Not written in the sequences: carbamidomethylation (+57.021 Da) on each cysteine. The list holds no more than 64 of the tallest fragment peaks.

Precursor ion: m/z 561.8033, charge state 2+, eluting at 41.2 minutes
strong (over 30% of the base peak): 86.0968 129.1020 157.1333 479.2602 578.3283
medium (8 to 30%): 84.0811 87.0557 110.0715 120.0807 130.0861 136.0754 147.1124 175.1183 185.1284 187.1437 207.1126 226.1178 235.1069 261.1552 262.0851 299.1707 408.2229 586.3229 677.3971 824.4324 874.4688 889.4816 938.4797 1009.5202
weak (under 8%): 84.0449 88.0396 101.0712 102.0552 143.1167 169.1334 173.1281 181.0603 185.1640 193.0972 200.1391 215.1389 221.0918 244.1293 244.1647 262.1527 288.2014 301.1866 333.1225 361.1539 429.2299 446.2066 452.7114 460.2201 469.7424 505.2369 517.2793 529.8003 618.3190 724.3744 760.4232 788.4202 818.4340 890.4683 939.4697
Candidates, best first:
1) LANM(ox)VVAFNK, probability 99%
Elemental formula: C50H83N13O14S | Precursor mass error: +1.5 ppm | Matched intensity: 66% | Backbone bonds with an ion: 9 of 9 | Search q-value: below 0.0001
Peak identities:
84.0811: immonium K-NH3
86.0968: immonium L/I
87.0557: immonium N
120.0807: immonium F
129.1020: y1-H2O
130.0861: y1-NH3
147.1124: y1
157.1333: a2
185.1284: b2
244.1293: y2-NH3
261.1552: y2
262.0851: int(NM(ox))
299.1707: b3
333.1225: int(ANM(ox))
361.1539: int(NM(ox)V)
408.2229: y3
446.2066: b4
460.2201: int(NM(ox)VV)
469.7424: y8²⁺
479.2602: y4
529.8003: precursor-CH4SO²⁺
578.3283: y5
677.3971: y6
824.4324: y7
938.4797: y8
1009.5202: y9

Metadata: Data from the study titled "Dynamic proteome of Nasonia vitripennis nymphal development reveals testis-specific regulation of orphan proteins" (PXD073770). Sample organism: Nasonia vitripennis. Digest: trypsin. Run on Q Exactive HF.